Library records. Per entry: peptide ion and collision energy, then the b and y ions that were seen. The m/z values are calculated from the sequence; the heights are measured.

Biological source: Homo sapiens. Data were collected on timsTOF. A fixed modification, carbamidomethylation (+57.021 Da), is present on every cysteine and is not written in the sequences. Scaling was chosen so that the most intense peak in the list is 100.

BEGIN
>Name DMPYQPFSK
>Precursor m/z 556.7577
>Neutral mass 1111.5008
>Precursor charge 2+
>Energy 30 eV
MZ	I [%]	label
234.145	22.52	y2
247.075	10.66	b2
344.127	23.24	b3
381.213	46.73	y3
478.266	56.88	y4
606.325	36.57	y5
769.388	36.57	y6
866.441	100.00	y7
END

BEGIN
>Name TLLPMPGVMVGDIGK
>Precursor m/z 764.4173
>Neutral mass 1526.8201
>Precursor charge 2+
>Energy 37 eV
MZ	I [%]	label
215.139	27.83	b2
317.218	37.87	y3
328.223	25.56	b3
425.276	20.07	b4
432.245	31.71	y4
489.267	29.13	y5
556.316	58.25	b5
588.335	35.91	y6
719.376	38.18	y7
818.444	20.39	y8
875.466	25.24	y9
972.518	21.68	y10
1039.568	14.23	b10
1103.559	30.42	y11
1200.612	100.00	y12
END

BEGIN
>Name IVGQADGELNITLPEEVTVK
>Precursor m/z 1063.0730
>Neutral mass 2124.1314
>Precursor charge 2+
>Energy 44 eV
MZ	I [%]	label
469.277	27.93	b5
770.368	25.73	b8
801.435	100.00	y7
883.452	61.04	b9
914.519	35.30	y8
1015.567	26.46	y9
1110.579	67.63	b11
1128.651	32.35	y10
1242.694	20.59	y11
1324.711	41.19	b13
END

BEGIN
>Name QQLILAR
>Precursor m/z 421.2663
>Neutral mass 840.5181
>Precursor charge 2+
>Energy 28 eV
MZ	I [%]	label
246.156	29.98	y2
359.240	80.62	y3
472.324	100.00	y4
585.408	42.43	y5
667.414	12.73	b6
713.467	23.34	y6
END

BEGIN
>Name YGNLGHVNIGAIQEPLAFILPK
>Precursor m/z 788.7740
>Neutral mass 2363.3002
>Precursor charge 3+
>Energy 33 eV
MZ	I [%]	label
335.135	50.98	b3
357.250	21.85	y3
371.188	23.18	b7++
401.265	100.00	y7++
449.792	74.17	y8++
513.262	41.06	b10++
514.313	78.81	y9++
548.780	62.89	b11++
578.342	80.81	y10++
605.322	98.00	b12++
617.402	24.50	y5
634.884	75.49	y11++
669.352	82.13	b13++
733.873	66.89	b14++
741.368	27.81	b7
855.411	29.15	b8
874.460	50.98	b17++
898.576	35.77	y8
930.541	72.17	y17++
968.495	44.36	b9
1025.516	54.98	b10
1027.619	60.94	y9
1096.553	58.94	b11
1155.677	59.62	y10
1209.637	78.12	b12
END

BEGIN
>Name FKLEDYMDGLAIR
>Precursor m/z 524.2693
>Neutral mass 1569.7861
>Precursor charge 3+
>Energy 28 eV
MZ	I [%]	label
138.589	13.21	b2++
359.240	72.31	y3
472.324	45.92	y4
518.297	38.35	b4
529.346	100.00	y5
591.777	89.31	y10++
633.324	53.47	b5
644.373	44.65	y6
648.319	62.26	y11++
775.413	47.80	y7
796.388	69.19	b6
1099.476	28.93	b9
END